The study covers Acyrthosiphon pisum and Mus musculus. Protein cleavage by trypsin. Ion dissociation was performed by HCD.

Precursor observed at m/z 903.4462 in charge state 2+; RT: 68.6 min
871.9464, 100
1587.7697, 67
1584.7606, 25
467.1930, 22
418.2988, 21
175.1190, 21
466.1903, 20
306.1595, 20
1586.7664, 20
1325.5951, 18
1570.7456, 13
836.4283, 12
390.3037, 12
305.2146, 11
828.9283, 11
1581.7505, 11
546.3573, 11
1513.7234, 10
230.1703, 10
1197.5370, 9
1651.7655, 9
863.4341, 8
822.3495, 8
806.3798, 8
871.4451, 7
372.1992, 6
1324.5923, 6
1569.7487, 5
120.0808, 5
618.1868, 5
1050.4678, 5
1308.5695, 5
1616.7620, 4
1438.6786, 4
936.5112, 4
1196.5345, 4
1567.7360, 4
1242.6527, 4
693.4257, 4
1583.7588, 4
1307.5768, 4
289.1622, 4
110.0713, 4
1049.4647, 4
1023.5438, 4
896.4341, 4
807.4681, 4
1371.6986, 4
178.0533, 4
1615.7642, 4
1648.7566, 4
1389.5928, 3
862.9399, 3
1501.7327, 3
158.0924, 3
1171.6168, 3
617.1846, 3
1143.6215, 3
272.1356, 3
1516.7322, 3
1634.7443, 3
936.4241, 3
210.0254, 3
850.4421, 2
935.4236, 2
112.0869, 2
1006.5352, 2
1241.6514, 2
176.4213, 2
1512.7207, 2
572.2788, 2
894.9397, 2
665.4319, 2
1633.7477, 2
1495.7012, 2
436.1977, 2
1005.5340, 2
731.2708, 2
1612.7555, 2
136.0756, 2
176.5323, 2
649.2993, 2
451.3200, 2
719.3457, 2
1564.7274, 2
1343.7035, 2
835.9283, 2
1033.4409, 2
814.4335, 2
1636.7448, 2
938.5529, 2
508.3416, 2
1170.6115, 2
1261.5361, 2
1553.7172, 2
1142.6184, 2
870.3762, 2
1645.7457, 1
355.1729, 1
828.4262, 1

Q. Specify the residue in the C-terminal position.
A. Arginine (R).

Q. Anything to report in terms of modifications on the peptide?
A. Yes. Modification entry: a TMTpro tag on the N-terminus and oxidation on M10.

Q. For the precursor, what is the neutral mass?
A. Evaluating 2 × (m/z − 1.00728) gives 1804.878 Da.

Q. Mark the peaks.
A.
mz,ion
112.0869,imm R-NH3
120.0808,imm F
158.0924,y1-NH3+
175.1190,y1+
272.1356,y2-NH3+
289.1622,y2+
305.2146,tag ion
372.1992,y3-CH4SO+
390.3037,a1+
418.2988,b1+
436.1977,y3+
546.3573,b2+
572.2788,y5-CH4SO+
665.4319,a3+
693.4257,b3+
719.3457,y6-CH4SO+
806.3798,y7-CH4SO+
807.4681,b4+
870.3762,y7+
871.4451,p-CH4SO++
894.9397,p-NH3++
935.4236,y8-CH4SO+
936.4241,y8-CH4SO+ 13C
936.5112,b5+
1005.5340,b6-H2O+
1006.5352,b6-H2O+ 13C
1023.5438,b6+
1049.4647,y9-CH4SO+
1142.6184,a7+
1170.6115,b7+
1196.5345,y10-CH4SO+
1241.6514,b8+
1324.5923,y11-CH4SO+

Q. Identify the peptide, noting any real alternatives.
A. (tmtpro)-IQFNESFAEM(ox)NR
Certainty: 99%
Other possibilities: none

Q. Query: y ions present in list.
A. y1, y2, y3 and y7.

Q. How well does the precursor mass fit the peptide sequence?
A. The m/z should be 903.4442 in theory, so the error is +2.2 ppm.

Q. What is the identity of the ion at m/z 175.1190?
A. It is y1+ at m/z 175.1190: the last residue (R), charge 1+.